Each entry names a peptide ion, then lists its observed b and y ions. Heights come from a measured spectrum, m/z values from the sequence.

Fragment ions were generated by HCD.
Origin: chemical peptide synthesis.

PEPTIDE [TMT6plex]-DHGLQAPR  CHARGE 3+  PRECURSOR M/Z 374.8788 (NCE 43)
136.589 : 3 (y2++);
172.108 : 6 (y3++);
175.119 : 47 (y1+);
241.632 : 84 (b2++);
270.142 : 16 (b3++);
272.172 : 26 (y2+);
343.209 : 19 (y3+);
345.197 : 100 (b1+);
390.714 : 2 (b5++);
471.267 : 25 (y4+);
482.256 : 16 (b2+);
539.278 : 32 (b3+);
584.352 : 4 (y5+);
641.373 : 7 (y6+);
652.362 : 4 (b4+)

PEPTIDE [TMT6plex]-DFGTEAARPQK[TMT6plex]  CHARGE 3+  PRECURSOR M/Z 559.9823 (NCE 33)
301.197 : 33 (y3++);
345.197 : 29 (b1+);
376.276 : 22 (y1+);
379.248 : 3 (y4++);
414.766 : 4 (y5++);
450.285 : 87 (y6++);
492.266 : 6 (b2+);
504.334 : 9 (y2+);
514.806 : 4 (y7++);
539.280 : 53 (b8++);
549.287 : 5 (b3+);
565.330 : 5 (y8++);
593.841 : 20 (y9++);
601.387 : 100 (y3+);
650.335 : 12 (b4+);
651.836 : 6 (b10++);
667.375 : 61 (y10++);
779.377 : 38 (b5+);
850.414 : 14 (b6+);
921.452 : 8 (b7+)

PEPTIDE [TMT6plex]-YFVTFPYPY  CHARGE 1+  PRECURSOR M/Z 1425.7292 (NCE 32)
279.134 : 19 (y2+);
393.234 : 23 (b1+);
540.302 : 49 (b2+);
639.370 : 56 (b3+);
740.418 : 100 (b4+);
887.486 : 58 (b5+);
1147.603 : 15 (b7+)

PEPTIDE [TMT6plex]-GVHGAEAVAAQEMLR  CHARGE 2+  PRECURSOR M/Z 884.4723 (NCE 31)
175.119 : 85 (y1+);
287.192 : 39 (b1+);
288.203 : 10 (y2+);
386.260 : 100 (b2+);
419.243 : 29 (y3+);
426.232 : 17 (b7++);
475.766 : 18 (b8++);
511.285 : 26 (b9++);
523.319 : 78 (b3+);
546.804 : 19 (b10++);
548.286 : 9 (y4+);
580.340 : 27 (b4+);
610.833 : 21 (b11++);
651.378 : 22 (b5+);
675.354 : 59 (b12++);
691.846 : 43 (y13++);
740.874 : 11 (b13++);
741.380 : 10 (y14++);
747.382 : 19 (y6+);
780.420 : 32 (b6+);
818.419 : 33 (y7+);
851.457 : 46 (b7+);
917.487 : 15 (y8+);
950.526 : 34 (b8+);
988.524 : 34 (y9+);
1021.563 : 19 (b9+);
1117.567 : 25 (y10+);
1188.604 : 16 (y11+);
1220.658 : 11 (b11+);
1245.626 : 64 (y12+);
1349.701 : 10 (b12+);
1382.685 : 48 (y13+);
1593.826 : 7 (b14+)

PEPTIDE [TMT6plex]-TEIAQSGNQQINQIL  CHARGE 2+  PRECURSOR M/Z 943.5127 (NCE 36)
132.102 : 5 (y1+);
245.186 : 5 (y2+);
331.218 : 19 (b1+);
460.260 : 53 (b2+);
573.345 : 84 (b3+);
644.382 : 84 (b4+);
772.440 : 100 (b5+);
859.472 : 46 (b6+);
916.494 : 31 (b7+);
1030.537 : 43 (b8+);
1158.595 : 38 (b9+);
1242.644 : 6 (y11+);
1286.654 : 38 (b10+);
1399.738 : 10 (b11+)

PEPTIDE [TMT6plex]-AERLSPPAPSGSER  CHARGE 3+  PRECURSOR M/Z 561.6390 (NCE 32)
175.119 : 91 (y1+);
293.679 : 41 (b3++);
301.207 : 4 (b1+);
304.162 : 3 (y2+);
316.654 : 29 (y6++);
350.221 : 9 (b4++);
391.194 : 2 (y3+);
393.737 : 73 (b5++);
400.698 : 9 (y8++);
430.250 : 10 (b2+);
442.264 : 9 (b6++);
448.215 : 6 (y4+);
449.225 : 100 (y9++);
490.790 : 23 (b7++);
526.309 : 85 (b8++);
535.247 : 12 (y5+);
574.835 : 4 (b9++);
586.351 : 2 (b3+);
618.351 : 21 (b10++);
627.333 : 12 (y12++);
632.300 : 73 (y6+);
646.862 : 33 (b11++);
690.378 : 44 (b12++);
691.855 : 6 (y13++);
703.337 : 21 (y7+);
754.899 : 100 (b13++);
786.467 : 10 (b5+);
800.390 : 62 (y8+);
897.442 : 56 (y9+);
984.474 : 14 (y10+);
1051.610 : 10 (b8+);
1097.559 : 8 (y11+)

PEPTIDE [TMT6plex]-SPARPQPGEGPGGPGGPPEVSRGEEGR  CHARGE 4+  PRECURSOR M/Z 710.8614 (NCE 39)
175.119 : 22 (y1+);
232.140 : 71 (y2+);
317.202 : 37 (b1+);
321.200 : 12 (b4++);
352.178 : 3 (y6++);
361.183 : 25 (y3+);
395.694 : 3 (y7++);
433.756 : 15 (b6++);
445.228 : 30 (y8++);
475.236 : 4 (y14+++);
485.292 : 14 (b3+);
490.226 : 3 (y4+);
494.243 : 1 (y15+++);
510.793 : 6 (b8++);
545.601 : 5 (y17+++);
547.247 : 25 (y5+);
558.276 : 4 (y10++);
564.608 : 1 (y18+++);
575.314 : 29 (b9++);
603.825 : 40 (b10++);
606.802 : 16 (y11++);
635.313 : 13 (y12++);
641.393 : 5 (b4+);
652.351 : 4 (b11++);
658.980 : 7 (y21+++);
663.823 : 9 (y13++);
680.862 : 24 (b12++);
709.373 : 100 (b13++);
712.350 : 27 (y14++);
738.446 : 2 (b5+);
740.861 : 15 (y15++);
757.899 : 2 (b14++);
765.399 : 2 (b22+++);
769.371 : 18 (y16++);
786.410 : 27 (b15++);
790.380 : 3 (y7+);
814.921 : 63 (b16++);
817.898 : 21 (y17++);
827.421 : 9 (b24+++);
842.081 : 19 (y26+++);
846.408 : 38 (y18++);
863.447 : 2 (b17++);
866.505 : 6 (b6+);
870.435 : 18 (b25+++);
889.449 : 17 (y8+);
910.930 : 4 (y19++);
939.440 : 9 (y20++);
976.495 : 8 (b19++);
987.967 : 35 (y21++);
1069.545 : 2 (b21++);
1100.522 : 25 (y23++);
1115.544 : 7 (y10+);
1149.621 : 8 (b9+);
1178.573 : 3 (y24++);
1206.643 : 7 (b10+);
1212.597 : 5 (y11+);
1214.092 : 2 (y25++);
1417.739 : 5 (b13+);
1628.834 : 2 (b16+)

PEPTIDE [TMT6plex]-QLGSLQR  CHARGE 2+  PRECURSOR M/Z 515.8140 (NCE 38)
175.119 : 100 (y1+);
303.178 : 5 (y2+);
358.229 : 55 (b1+);
416.262 : 5 (y3+);
471.313 : 24 (b2+);
528.334 : 30 (b3+);
560.315 : 24 (y5+);
615.366 : 91 (b4+);
673.399 : 38 (y6+);
728.450 : 47 (b5+);
856.509 : 28 (b6+)

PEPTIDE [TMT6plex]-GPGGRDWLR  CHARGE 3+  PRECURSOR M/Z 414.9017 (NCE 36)
175.119 : 99 (y1+);
287.192 : 55 (b1+);
288.203 : 24 (y2+);
327.698 : 14 (b5++);
373.209 : 1 (y5++);
384.244 : 2 (b2+);
385.211 : 100 (b6++);
401.720 : 2 (y6++);
430.230 : 3 (y7++);
441.266 : 25 (b3+);
474.282 : 53 (y3+);
478.251 : 32 (b7++);
478.757 : 27 (y8++);
498.287 : 20 (b4+);
534.793 : 17 (b8++);
589.309 : 27 (y4+);
769.415 : 2 (b6+);
955.495 : 1 (b7+)

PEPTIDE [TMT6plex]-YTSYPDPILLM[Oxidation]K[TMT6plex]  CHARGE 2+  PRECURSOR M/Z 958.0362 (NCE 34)
376.276 : 27 (y1+);
393.234 : 40 (b1+);
494.281 : 27 (b2+);
523.311 : 13 (y2+);
581.313 : 50 (b3+);
636.395 : 13 (y3+);
744.377 : 67 (b4+);
749.479 : 10 (y4+);
956.456 : 100 (b6+);
959.616 : 37 (y6+);
1166.593 : 13 (b8+);
1171.696 : 17 (y8+);
1279.677 : 10 (b9+);
1392.761 : 7 (b10+)

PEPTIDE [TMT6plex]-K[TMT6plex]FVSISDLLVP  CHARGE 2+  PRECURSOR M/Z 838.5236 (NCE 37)
116.071 : 3 (y1+);
215.139 : 2 (y2+);
517.344 : 3 (b5++);
560.860 : 2 (b6++);
587.428 : 1 (b1+);
618.374 : 100 (b7++);
674.916 : 37 (b8++);
731.458 : 8 (b9++);
1235.740 : 4 (b7+);
1348.824 : 2 (b8+)

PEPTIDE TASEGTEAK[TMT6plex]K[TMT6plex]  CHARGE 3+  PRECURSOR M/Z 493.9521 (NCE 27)
173.092 : 23 (b2+);
260.124 : 4 (b3+);
367.270 : 6 (y2++);
376.276 : 4 (y1+);
389.167 : 2 (b4+);
402.789 : 14 (y3++);
467.310 : 15 (y4++);
517.834 : 18 (y5++);
546.345 : 71 (y6++);
610.866 : 25 (y7++);
654.382 : 100 (y8++);
689.901 : 5 (y9++)